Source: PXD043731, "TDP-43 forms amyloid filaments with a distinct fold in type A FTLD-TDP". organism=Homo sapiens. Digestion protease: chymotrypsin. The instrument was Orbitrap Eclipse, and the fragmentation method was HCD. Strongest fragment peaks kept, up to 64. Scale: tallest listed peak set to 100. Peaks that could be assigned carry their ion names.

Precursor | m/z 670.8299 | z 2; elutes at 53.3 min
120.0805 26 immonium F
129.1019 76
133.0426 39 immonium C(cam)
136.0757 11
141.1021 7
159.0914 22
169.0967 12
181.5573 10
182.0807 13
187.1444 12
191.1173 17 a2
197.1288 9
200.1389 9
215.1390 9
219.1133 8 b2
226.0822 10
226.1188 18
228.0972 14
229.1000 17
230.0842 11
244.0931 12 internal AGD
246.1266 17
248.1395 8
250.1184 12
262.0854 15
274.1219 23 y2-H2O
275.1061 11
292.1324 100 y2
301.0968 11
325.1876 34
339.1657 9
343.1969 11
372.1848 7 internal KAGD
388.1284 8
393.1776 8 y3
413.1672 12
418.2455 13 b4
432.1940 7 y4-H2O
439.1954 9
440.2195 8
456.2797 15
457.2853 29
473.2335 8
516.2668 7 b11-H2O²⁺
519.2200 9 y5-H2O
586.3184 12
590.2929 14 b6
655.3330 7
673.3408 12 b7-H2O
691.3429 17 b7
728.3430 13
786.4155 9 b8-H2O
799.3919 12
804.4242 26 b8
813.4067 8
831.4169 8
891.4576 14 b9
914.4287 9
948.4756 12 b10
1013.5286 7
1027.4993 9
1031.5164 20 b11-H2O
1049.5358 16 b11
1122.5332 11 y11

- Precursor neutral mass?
  The expression (m/z − 1.00728) × 2 evaluates to 1339.645 Da.

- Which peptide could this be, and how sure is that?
  FAKAGDTLSGTC[Carbamidomethyl]L - very strong, 99%